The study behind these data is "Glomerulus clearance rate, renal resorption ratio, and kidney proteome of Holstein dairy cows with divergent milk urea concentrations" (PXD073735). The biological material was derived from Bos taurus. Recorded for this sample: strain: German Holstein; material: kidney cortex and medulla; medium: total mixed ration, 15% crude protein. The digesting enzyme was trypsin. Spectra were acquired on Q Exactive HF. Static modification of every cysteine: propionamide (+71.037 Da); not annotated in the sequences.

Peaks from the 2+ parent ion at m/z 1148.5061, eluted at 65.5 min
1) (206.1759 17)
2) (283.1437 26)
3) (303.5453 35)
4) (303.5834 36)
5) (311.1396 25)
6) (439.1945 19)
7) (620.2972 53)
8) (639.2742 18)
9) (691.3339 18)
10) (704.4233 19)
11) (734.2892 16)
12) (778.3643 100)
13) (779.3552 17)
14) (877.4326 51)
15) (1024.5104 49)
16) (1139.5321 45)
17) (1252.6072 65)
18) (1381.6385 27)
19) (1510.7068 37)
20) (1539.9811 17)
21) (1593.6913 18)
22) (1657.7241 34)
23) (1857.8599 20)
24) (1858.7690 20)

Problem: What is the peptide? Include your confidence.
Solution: FYQAEM(ox)EELDFVSATEQSR (prob. 99%)

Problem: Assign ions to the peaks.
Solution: y7+ 778.36, y11+ 1252.61, y5+ 620.30, y8+ 877.43, y9+ 1024.51, y10+ 1139.53, y13+ 1510.71, y14+ 1657.72, y12+ 1381.64, a2+ 283.14, b2+ 311.14, b3+ 439.19, b5+ 639.27, y6+ 691.33

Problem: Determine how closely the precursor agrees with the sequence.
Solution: Theoretical m/z 1148.5073; mass error -1.1 ppm.

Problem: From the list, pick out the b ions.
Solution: b2, b3 and b5.